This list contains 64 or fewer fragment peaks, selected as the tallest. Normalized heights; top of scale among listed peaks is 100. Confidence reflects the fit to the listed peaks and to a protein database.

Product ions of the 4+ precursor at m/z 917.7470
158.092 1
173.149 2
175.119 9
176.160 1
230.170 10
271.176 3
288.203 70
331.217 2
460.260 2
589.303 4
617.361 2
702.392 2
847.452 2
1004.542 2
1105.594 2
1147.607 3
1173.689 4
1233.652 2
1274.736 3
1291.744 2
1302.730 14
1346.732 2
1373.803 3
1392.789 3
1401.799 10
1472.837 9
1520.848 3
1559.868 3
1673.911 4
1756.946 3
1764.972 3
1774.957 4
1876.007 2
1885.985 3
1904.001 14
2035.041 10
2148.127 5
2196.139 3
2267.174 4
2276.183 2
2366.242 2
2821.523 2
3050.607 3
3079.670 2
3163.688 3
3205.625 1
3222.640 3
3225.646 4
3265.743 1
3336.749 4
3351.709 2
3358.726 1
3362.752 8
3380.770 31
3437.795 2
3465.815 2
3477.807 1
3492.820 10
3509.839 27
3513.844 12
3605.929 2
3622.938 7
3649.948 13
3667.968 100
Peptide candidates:
1) [+229.1629]-TEELNK[+229.1629]EVASNTEMIQTSK[+229.1629]TEITDLR, probability 99%
PTMs: a TMT 6/10/11-plex tag on the N-terminus, a TMT 6/10/11-plex tag on K6 and a TMT 6/10/11-plex tag on K19
Monoisotopic mass: 3666.9595 Da
Precursor mass error: -0.2 ppm
Protein match: Keratin, type I cytoskeletal 15 (KRT15, P19012)
Organism: Homo sapiens
Precursor neutral mass: 3666.959 Da
Residues whose order the peaks leave open: N5-K6, S18-K19, T20-E21, I22-T23
Explained peaks: [(158.092, "y1-NH3"), (175.119, "y1"), (230.170, "cleaved tag"), (271.176, "y2-NH3"), (288.203, "y2"), (331.217, "b1"), (460.260, "b2"), (589.303, "b3"), (617.361, "y5"), (702.392, "b4"), (847.452, "y7"), (1173.689, "b6"), (1274.736, "a7"), (1291.744, "y9"), (1302.730, "b7"), (1373.803, "a8"), (1392.789, "y10"), (1401.799, "b8"), (1472.837, "b9"), (1520.848, "y11"), (1559.868, "b10"), (1673.911, "b11"), (1756.946, "b12-H2O"), (1764.972, "y13"), (1774.957, "b12"), (1876.007, "y14-H2O"), (1885.985, "b13-H2O"), (1904.001, "b13"), (2035.041, "b14"), (2148.127, "b15"), (2196.139, "y17"), (2267.174, "y18"), (2276.183, "b16"), (2366.242, "y19"), (2821.523, "b19"), (3079.670, "y23"), (3265.743, "b23"), (3362.752, "b24-H2O"), (3380.770, "b24"), (3667.968, "parent")]

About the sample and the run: This one is from Homo sapiens. Recorded for this sample: material: esophageal biopsy; multiplexed: Barrett's esophagus, paired adjacent normal and non-Barrett's control biopsies. The digesting enzyme was trypsin. Measured on Q Exactive HF-X. Fragment peaks have been charge-reduced to 1+ wherever their charge could be determined.